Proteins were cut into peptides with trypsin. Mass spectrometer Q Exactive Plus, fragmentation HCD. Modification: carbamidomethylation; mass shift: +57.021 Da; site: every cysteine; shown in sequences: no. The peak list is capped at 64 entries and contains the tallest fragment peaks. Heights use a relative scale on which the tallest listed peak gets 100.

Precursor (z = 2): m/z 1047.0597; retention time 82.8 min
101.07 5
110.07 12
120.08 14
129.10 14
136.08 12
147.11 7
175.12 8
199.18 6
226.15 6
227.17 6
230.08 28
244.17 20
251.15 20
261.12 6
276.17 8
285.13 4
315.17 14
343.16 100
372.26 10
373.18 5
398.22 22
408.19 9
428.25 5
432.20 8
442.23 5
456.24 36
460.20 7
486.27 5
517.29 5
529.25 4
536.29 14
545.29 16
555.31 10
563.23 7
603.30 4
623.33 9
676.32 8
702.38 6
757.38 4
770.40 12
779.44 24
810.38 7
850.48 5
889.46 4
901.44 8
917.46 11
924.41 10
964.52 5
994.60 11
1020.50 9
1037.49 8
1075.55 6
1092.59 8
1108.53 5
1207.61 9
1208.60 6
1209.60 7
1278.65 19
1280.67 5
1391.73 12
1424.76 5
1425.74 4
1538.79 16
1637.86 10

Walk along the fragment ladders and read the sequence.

Precursor: m/z 1047.0597; charge: 2+; neutral mass: 2092.105 Da.

y ions, from the C-terminus, starting at water plus a proton (19.018):
y1 147.11: +128.09 = K
y2 244.17: +97.06 = P
y3 372.26: +128.09 = K
y? 779.44: +407.18 = a gap that this step does not resolve
y? 850.48: +71.04 = A
y? 964.52: +114.04 = N
y? 1092.59: +128.07 = Q
y? 1207.61: +115.02 = D
y? 1278.65: +71.04 = A
y? 1391.73: +113.08 = L/I
y? 1538.79: +147.06 = F
y? 1637.86: +99.07 = V
From the final y ion to the whole peptide (MH+): 455.25 = a gap that this step does not resolve

With a proton (1.007) as the starting point, the b ladder from the N-terminus reads:
b2 230.08: +229.07 = a gap that may be D + N (this step gives no order)
b3 343.16: +113.08 = L/I
b4 456.24: +113.08 = L/I
b5 555.31: +99.07 = V
b6 702.38: +147.07 = F

That gives [229.07]LLVFLADQNA[407.18]KPK; these steps do not settle the rest. Mass does not tell L from I, so L stands for either.

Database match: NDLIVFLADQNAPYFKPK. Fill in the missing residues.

ND accounts for the 229.07 gap (calc. 229.070).
PYF accounts for the 407.18 gap (calc. 407.185).
Whole peptide: calculated 2092.099 Da, measured 2092.105.

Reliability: confident
Ion assignments: 101.07 immonium Q | 120.08 immonium F | 129.10 y1-H2O | 136.08 immonium Y | 147.11 y1 | 199.18 internal LI-CO | 226.15 y2-H2O | 227.17 internal LI | 230.08 b2 | 244.17 y2 | 261.12 internal PY | 276.17 internal FK | 315.17 a3 | 343.16 b3 | 372.26 y3 | 408.19 internal PYF | 428.25 a4 | 456.24 b4 | 536.29 internal PYFK | 555.31 b5 | 702.38 b6 | 779.44 y6 | 850.48 y7 | 964.52 y8 | 1075.55 y9-NH3 | 1092.59 y9 | 1207.61 y10 | 1278.65 y11 | 1391.73 y12 | 1538.79 y13 | 1637.86 y14